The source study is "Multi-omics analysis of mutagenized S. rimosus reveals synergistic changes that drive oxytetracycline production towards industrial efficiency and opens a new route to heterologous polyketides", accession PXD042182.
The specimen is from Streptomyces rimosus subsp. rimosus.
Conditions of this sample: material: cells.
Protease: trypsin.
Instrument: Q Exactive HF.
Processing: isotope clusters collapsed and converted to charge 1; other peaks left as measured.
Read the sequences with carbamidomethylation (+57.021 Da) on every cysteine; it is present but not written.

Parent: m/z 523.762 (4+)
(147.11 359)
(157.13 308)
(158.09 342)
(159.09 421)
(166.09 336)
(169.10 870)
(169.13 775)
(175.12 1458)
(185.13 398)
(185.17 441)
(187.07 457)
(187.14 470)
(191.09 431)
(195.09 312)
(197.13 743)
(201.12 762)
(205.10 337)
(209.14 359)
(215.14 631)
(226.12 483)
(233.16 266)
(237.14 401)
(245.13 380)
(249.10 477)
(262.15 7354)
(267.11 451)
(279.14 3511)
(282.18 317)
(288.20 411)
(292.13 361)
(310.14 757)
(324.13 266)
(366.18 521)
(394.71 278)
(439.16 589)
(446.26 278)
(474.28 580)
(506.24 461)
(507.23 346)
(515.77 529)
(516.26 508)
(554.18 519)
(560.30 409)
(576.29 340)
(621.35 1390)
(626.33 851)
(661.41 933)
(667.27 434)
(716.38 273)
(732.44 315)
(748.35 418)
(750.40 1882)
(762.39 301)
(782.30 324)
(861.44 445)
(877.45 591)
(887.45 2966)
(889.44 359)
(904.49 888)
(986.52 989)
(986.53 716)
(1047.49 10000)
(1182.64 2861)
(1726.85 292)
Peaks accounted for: 175.12 = y1 +R | 288.20 = y2 +L | 474.28 = y3 +W | 621.35 = y4 +F | 750.40 = y5 +E | 887.45 = y6 +H | 986.52 = y7 +V | 1182.64 = y9 +PV | 1726.85 = y14 | 576.29 = y14^3+ | 366.18 = b3 +VEH | 667.27 = b6 +GED | 782.30 = b7 +D | 158.09 = y1-NH3 | 762.39 = y12-NH3^2+ | 201.12 = a2 | 324.13 = int. EHG | 439.16 = int. HGED | 159.09 = Imm-W
Call: VEHGEDDKPVVHEFWLR
Chance of being right: 99%
Modified residues: none
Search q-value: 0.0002
Protein's organism: Streptomyces rimosus